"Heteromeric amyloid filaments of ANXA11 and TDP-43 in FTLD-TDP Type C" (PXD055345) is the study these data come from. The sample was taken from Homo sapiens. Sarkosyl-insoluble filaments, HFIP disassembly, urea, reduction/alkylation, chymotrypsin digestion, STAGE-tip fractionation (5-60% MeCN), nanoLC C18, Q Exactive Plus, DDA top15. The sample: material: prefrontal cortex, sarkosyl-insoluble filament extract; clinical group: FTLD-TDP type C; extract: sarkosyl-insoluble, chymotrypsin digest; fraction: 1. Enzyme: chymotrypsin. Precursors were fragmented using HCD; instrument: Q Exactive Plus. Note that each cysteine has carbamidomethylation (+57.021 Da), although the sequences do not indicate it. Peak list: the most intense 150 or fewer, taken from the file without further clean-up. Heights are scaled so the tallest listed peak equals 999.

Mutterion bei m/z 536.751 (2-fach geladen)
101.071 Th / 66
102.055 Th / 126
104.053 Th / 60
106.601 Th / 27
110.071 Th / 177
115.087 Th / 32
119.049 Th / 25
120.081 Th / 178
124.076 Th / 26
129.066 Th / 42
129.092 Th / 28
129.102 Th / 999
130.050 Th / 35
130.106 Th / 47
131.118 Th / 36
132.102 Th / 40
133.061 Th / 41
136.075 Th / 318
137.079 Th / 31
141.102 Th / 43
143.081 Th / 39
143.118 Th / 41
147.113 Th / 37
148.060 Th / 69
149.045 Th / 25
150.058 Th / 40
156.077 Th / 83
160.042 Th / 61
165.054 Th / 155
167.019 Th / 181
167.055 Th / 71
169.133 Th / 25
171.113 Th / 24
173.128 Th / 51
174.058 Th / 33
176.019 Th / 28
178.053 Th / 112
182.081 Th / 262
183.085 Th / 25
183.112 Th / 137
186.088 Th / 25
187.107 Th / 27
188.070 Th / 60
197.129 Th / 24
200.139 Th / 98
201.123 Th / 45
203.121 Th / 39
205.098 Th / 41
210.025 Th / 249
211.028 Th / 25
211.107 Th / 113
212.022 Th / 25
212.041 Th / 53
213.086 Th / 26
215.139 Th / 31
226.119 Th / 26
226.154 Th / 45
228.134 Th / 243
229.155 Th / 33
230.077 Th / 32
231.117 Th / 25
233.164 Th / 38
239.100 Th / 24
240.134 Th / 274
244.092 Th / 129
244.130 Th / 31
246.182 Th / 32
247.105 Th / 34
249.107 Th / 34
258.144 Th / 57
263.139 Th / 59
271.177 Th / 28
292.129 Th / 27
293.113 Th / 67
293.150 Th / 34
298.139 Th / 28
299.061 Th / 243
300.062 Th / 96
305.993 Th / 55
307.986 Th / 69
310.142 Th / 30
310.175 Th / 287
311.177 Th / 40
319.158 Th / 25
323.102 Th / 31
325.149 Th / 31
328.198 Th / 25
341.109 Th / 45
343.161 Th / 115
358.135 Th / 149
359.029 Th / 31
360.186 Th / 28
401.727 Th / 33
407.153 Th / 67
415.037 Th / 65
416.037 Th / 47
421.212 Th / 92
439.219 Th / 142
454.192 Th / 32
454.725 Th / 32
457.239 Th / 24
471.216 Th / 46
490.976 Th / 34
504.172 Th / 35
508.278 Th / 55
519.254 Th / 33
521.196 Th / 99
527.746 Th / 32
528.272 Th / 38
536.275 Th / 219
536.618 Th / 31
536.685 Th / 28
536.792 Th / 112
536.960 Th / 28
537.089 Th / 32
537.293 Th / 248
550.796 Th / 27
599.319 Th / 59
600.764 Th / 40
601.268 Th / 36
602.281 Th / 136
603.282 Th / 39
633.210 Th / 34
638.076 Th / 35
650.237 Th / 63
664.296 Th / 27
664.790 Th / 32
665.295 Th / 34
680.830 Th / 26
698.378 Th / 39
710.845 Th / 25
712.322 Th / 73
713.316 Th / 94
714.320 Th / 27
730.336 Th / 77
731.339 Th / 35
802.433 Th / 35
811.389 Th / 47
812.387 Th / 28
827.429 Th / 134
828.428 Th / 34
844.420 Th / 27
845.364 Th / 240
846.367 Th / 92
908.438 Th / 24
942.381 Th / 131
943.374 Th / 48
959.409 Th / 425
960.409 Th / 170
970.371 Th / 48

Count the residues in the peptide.
Number of residues: 8.

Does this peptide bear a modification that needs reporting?
None.

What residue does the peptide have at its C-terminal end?
The residue is tyrosine (Y).

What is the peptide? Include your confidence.
INDQYEKY, 99%

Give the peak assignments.
182.081 → y1
310.175 → y2
439.219 → y3
602.281 → y4
730.336 → y5
845.364 → y6
959.409 → y7
228.134 → b2
343.161 → b3
471.216 → b4
293.150 → y2-NH3
712.322 → y5-H2O
713.316 → y5-NH3
942.381 → y7-NH3
211.107 → b2-NH3
325.149 → b3-H2O
454.192 → b4-NH3
200.139 → a2
527.746 → parent-H2O++
358.135 → internal NDQ
407.153 → internal DQY
521.196 → internal NDQY
101.071 → imm Q
102.055 → imm E
136.075 → imm Y
137.079 → imm Y iso1
183.085 → y1 iso1
311.177 → y2 iso1
603.282 → y4 iso1
714.320 → y5-NH3 iso1
731.339 → y5 iso1
846.367 → y6 iso1
960.409 → y7 iso1